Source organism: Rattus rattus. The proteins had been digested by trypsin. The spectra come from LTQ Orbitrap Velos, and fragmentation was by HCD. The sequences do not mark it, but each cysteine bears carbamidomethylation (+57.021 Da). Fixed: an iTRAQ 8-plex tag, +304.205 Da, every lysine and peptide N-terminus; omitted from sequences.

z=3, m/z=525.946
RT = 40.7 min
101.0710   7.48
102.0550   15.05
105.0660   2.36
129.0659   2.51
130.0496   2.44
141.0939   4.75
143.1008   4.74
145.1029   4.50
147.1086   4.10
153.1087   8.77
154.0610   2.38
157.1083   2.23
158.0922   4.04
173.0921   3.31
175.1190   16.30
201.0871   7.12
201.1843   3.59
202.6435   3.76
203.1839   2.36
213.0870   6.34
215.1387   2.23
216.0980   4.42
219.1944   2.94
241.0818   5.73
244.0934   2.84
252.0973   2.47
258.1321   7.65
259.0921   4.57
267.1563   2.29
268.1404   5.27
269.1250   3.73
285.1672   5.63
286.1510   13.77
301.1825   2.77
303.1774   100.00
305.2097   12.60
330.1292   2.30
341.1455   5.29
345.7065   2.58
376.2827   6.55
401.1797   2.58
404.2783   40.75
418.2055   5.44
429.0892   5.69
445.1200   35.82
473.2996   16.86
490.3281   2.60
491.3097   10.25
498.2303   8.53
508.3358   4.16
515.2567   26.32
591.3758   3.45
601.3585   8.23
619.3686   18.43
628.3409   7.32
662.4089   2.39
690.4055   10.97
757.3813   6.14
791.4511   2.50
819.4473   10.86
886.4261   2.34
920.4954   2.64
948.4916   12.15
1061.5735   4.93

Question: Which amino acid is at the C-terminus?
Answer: Arginine, written R.

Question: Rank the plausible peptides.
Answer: VSQAEEIPDQR
Assignment confidence: almost certain, 99%

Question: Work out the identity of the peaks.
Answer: Q immonium (101.07), E immonium (102.06), y1-H2O (157.11), y1-NH3 (158.09), int AE-CO (173.09), y1 (175.12), int AE (201.09), int PD (213.09), int SQ (216.10), int EE-H2O (241.08), int DQ (244.09), y4++ (258.13), int EE (259.09), y2-H2O (285.17), y2-NH3 (286.15), y2 (303.18), whole tag (305.21), int AEE (330.13), int PDQ (341.15), a1 (376.28), y3-NH3 (401.18), b1 (404.28), y3 (418.21), b2-H2O (473.30), b2 (491.31), y4-NH3 (498.23), y4 (515.26), a3 (591.38), b3-H2O (601.36), b3 (619.37), y5 (628.34), a4 (662.41), b4 (690.41), y6 (757.38), a5 (791.45), b5 (819.45), y7 (886.43), a6 (920.50), b6 (948.49), b7 (1061.57)